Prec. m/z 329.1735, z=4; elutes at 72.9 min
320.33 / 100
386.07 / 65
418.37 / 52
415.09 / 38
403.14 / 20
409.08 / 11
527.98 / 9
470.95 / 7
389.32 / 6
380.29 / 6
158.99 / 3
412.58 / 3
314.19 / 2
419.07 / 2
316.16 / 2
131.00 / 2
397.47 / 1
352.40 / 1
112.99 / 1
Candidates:
1. ASTNFRPLHDR, 99%
PTMs: none
Formula: C56H88N20O17
Monoisotopic mass: 1312.6636 Da
Precursor error: +1.0 ppm
Explained intensity: 41%
Backbone bonds with an ion: 4 of 10
Explained peaks:
mz,ion
470.95,y7^2
314.19,y7^3
527.98,y8^2 +N
386.07,y9^3 +T
415.09,y10^3 +S
158.99,b2 +AS
409.08,y3-H2O or y10-H2O^3

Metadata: For digestion, trypsin was used. Instrument: LTQ Orbitrap (fragmentation by CID). Fragment masses are of low resolution, good to about 0.5 m/z.